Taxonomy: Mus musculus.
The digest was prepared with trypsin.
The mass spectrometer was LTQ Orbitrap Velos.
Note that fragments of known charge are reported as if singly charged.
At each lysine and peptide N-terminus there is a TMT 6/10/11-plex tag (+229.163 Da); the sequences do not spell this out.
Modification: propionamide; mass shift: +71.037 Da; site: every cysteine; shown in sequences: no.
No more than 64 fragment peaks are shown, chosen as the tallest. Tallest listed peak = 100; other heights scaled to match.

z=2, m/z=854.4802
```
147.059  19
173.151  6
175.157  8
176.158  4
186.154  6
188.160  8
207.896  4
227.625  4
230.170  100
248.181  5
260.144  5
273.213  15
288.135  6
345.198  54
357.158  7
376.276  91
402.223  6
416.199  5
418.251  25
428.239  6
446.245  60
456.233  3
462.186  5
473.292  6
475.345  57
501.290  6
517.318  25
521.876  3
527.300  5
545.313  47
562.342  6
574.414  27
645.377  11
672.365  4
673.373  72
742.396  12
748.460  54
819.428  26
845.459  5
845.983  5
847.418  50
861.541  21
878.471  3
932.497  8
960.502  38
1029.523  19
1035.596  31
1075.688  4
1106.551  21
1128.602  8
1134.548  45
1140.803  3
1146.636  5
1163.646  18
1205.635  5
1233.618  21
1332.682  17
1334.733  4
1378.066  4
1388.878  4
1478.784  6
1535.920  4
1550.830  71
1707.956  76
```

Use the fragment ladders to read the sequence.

Precursor m/z 854.4802, charge 2+, neutral mass 1706.946 Da.

y ladder from the C-terminus, baseline water + proton = 19.018:
y1 376.276: +357.258 = K(+229.16)
y2 475.345: +99.069 = V
y3 574.414: +99.069 = V
y4 748.460: +174.046 = C(+71.04)
y5 861.541: +113.081 = L/I
y6 1035.596: +174.055 = C(+71.04)
y7 1163.646: +128.050 = Q
MH+ minus the last y ion: 544.31 = residues not identified by this step

b ladder (N-terminus first), start = proton (1.007):
b1 345.198: +344.191 = D with the terminal +229.16
b2 446.245: +101.047 = T
b3 545.313: +99.068 = V
b4 673.373: +128.060 = Q
b5 847.418: +174.045 = C(+71.04)
b6 960.502: +113.084 = L/I
b7 1134.548: +174.046 = C(+71.04)
b8 1233.618: +99.070 = V
b9 1332.682: +99.064 = V
How far from the last b ion to MH+ minus water? 357.26 = K(+229.16)

The matched peptide reads DTVQCLCVVK and has a calculated mass of 1706.946 Da. Caveat: nothing in these steps tells L from I.

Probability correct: 99%
Annotation:
230.170 whole tag
376.276 y1
1707.956 p
673.373 b4
446.245 b2
475.345 y2
748.460 y4
345.198 b1
847.418 b5
545.313 b3
1134.548 b7
960.502 b6
1035.596 y6
574.414 y3
819.428 a5
517.318 a3
418.251 a2
1233.618 b8
1106.551 a7
861.541 y5
1163.646 y7
1332.682 b9
645.377 a4
428.239 b2-H2O
462.186 int CLC
416.199 int QCL
527.300 b3-H2O